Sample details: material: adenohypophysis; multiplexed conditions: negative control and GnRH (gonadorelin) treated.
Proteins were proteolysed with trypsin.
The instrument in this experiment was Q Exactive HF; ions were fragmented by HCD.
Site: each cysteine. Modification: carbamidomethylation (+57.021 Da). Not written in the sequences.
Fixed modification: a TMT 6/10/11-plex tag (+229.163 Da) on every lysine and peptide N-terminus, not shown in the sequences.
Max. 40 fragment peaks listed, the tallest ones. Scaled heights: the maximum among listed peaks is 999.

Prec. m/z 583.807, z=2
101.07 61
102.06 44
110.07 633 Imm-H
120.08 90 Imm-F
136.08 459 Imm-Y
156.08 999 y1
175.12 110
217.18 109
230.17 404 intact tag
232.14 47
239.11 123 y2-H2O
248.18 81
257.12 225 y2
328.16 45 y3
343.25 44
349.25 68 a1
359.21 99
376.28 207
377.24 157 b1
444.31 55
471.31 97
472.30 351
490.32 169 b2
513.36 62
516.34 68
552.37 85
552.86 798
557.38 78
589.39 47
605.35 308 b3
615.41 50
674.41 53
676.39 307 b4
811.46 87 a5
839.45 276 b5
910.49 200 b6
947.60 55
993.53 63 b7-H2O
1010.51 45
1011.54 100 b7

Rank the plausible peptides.
FLDAYATH
Posterior probability: 99%

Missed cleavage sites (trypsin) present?
No site was missed.

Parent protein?
Glucosylceramidase (Gba1, B2RYC9), residues 235 to 242.

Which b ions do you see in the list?
b1, b2, b3, b4, b5, b6 and b7.

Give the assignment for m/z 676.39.
The signal at m/z 676.39 corresponds to b4, namely the first 4 residues (FLDA), charge 1+.